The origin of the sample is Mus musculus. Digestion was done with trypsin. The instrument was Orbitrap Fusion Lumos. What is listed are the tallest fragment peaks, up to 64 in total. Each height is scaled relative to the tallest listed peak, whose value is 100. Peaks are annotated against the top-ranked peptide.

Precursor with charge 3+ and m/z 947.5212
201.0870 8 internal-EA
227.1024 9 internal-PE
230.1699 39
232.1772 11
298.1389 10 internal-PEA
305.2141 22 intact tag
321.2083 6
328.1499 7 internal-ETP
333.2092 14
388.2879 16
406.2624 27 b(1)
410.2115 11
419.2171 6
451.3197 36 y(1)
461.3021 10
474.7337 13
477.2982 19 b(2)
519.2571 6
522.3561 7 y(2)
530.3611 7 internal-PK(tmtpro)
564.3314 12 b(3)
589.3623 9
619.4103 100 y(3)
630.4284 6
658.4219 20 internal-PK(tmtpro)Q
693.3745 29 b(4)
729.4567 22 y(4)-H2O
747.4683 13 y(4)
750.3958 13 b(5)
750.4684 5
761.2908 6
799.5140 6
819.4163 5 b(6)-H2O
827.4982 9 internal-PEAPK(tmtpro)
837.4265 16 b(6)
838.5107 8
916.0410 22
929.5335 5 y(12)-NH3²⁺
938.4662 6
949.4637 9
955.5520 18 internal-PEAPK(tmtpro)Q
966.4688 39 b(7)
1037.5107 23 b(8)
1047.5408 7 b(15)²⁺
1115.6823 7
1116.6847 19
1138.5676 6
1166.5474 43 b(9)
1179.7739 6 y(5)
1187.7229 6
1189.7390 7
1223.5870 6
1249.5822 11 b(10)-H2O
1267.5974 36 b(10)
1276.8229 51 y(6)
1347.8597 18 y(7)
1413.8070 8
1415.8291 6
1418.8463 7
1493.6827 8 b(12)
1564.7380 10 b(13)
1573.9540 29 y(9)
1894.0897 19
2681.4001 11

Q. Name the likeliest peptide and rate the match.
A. (tmtpro)-TASEGSEAETPEAPK(tmtpro)QPAK(tmtpro)
Estimated confidence: confident